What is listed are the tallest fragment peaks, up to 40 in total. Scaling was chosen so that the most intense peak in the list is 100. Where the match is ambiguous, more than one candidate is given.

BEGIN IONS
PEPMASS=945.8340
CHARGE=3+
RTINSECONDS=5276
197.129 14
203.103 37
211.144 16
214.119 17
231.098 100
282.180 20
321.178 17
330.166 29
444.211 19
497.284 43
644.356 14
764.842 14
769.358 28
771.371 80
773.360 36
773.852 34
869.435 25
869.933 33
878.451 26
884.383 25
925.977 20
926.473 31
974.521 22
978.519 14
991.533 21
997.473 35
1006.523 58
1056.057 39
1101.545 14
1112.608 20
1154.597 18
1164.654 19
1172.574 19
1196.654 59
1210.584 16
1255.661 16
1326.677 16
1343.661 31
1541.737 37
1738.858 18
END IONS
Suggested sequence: TEVNPALVGGLTVQIGDKFM(ox)DLSISSK
ID confidence: 0.90
Lower-ranked matches: n/a
PTMs: oxidation on M20
Calculated mass: 2834.4736 Da
Precursor error: +2.3 ppm
Bond coverage: 8 of 26
Protein's organism: Ectocarpus siliculosus
Measured neutral mass: 2834.480 Da
Residues whose order the peaks leave open: T1-E2, P5-A6, G9-I15, G16-I24, S25-K27
Interpreted peaks:
b2	231.098
y23++	1196.654
y19++	1006.523
y20++	1056.057
a2	203.103
y12	1343.661
b3	330.166
y19-CH4SO++	974.521
internal PAL	282.180
y21++	1112.608
y23-CH4SO++	1164.654
b4	444.211
internal VGG	214.119
y3	321.178

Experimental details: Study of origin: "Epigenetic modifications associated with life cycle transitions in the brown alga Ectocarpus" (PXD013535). In terms of species, the sample is from Ectocarpus siliculosus. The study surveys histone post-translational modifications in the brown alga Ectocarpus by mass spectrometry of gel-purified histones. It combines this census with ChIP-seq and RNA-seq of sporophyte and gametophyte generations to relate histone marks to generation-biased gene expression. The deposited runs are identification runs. Conditions of this sample: strain: Ec32; material: histones from isolated nuclei; extract: acid-extracted histones, SDS-PAGE gel band, protease digest. Protease for the digest: trypsin. Spectra were acquired by HCD fragmentation; the instrument was Q Exactive HF-X.